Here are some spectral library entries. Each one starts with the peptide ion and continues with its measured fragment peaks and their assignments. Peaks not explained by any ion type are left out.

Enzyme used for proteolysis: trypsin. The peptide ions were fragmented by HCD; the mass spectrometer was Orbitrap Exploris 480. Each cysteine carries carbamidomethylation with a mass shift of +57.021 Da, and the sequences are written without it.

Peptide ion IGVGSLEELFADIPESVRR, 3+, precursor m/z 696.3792
120.081,95.9 <imm(F)>
143.118,18.7 <a2>
171.113,39.1 <b2>
175.119,19.8 <y1>
428.754,36.3 <y7++>
651.862,18.0 <y11++>
716.381,34.2 <y12++>
780.902,47.8 <y13++>
837.447,23.1 <y14++>
856.500,31.8 <y7>
880.959,30.3 <y15++>
881.466,38.9 <y15++ isotope>
909.472,100.0 <y16++>
987.517,74.2 <y18++>
Probability correct: 99%

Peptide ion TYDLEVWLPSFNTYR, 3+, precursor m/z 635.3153
120.081,66.8 <imm(F)>
136.076,43.0 <imm(Y)>
157.097,9.7 <int PS-CO>
159.092,35.3 <imm(W)>
175.119,18.5 <y1>
183.149,32.5 <int LP-CO>
185.092,7.6 <int PS>
201.124,26.0 <int DL-CO>
211.144,14.9 <int LP>
215.139,11.0 <int LE-CO>
229.119,20.6 <int DL>
237.124,17.9 <a2>
243.134,19.3 <int LE>
358.160,7.2 <int DLE>
380.145,12.5 <b3>
442.717,24.9 <y7++>
553.269,7.1 <y4>
622.273,7.4 <b5>
700.341,18.0 <y5>
721.339,8.4 <b6>
787.372,30.6 <y6>
866.413,6.8 <y7-H2O>
884.425,100.0 <y7>
907.417,6.3 <b7>
997.501,6.6 <y8>
Probability correct: 99%

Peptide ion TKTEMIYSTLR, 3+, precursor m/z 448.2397
136.076,100.0 <imm(Y)>
158.092,7.7 <y1-NH3>
175.119,40.5 <y1>
230.150,10.9 <b2>
288.203,8.5 <y2>
362.138,10.0 <int TEM>
371.240,10.6 <y3-H2O>
389.251,17.1 <y3>
460.239,7.5 <b4>
476.283,72.2 <y4>
573.270,10.1 <b5-H2O>
591.280,17.9 <b5>
621.336,9.9 <y10++>
639.345,71.7 <y5>
704.363,9.9 <b6>
Probability correct: 99%